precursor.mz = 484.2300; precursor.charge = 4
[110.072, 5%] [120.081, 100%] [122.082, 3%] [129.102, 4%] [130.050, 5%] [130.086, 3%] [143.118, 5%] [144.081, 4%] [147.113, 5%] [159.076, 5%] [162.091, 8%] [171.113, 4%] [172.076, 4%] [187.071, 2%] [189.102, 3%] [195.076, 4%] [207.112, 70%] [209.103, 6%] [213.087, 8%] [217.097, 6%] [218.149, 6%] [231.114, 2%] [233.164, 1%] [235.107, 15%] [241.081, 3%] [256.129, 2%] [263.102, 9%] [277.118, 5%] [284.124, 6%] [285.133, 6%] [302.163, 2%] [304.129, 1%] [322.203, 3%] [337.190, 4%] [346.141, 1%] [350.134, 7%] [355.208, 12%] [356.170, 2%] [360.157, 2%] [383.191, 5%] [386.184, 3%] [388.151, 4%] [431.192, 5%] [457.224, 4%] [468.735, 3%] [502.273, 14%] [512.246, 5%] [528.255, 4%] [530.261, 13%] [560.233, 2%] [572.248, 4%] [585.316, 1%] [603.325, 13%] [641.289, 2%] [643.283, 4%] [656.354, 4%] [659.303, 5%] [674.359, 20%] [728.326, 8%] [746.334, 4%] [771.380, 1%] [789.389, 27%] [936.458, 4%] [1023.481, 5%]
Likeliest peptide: VATEFESFSFDATFHAK
Match confidence: 0.99
Alternative assignments: none close
Modifications: none
Elemental formula: C90H124N20O28
Calculated mass: 1932.8894 Da
Error: +0.8 ppm
Protein: Caspase-3 (CASP3, P42574)
Residues: 243-259
Residues whose order the peaks leave open: V1-A2, T3-F8
Marked peaks: y1 +K at 147.113; y2 +A at 218.149; y3 +H at 355.208; y4 +F at 502.273; y5 +T at 603.325; y5 2+ at 302.163; y6 +A at 674.359; y7 +D at 789.389; y8 +F at 936.458; y8 2+ at 468.735; y9 +S at 1023.481; y9 2+ at 512.246; b2 +VA at 171.113; y1-H2O at 129.102; y1-NH3 at 130.086; y5-H2O at 585.316; y6-H2O at 656.354; y7-H2O at 771.380; b4-H2O at 383.191; b5-H2O at 530.261; b6-H2O at 659.303; b7-H2O at 746.334; a2 at 143.118; DA-CO internal at 159.076; DA internal at 187.071; SF-CO internal at 207.112; HA internal at 209.103; SF-H2O internal at 217.097; SF internal at 235.107; FD internal at 263.102; EF internal at 277.118; FH internal at 285.133; SFD internal at 350.134; FHA internal at 356.170; TFH internal at 386.184; imm. H at 110.072; imm. F at 120.081

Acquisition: Source organism: Homo sapiens. Proteins were subjected to digestion with trypsin. Fragmented using HCD.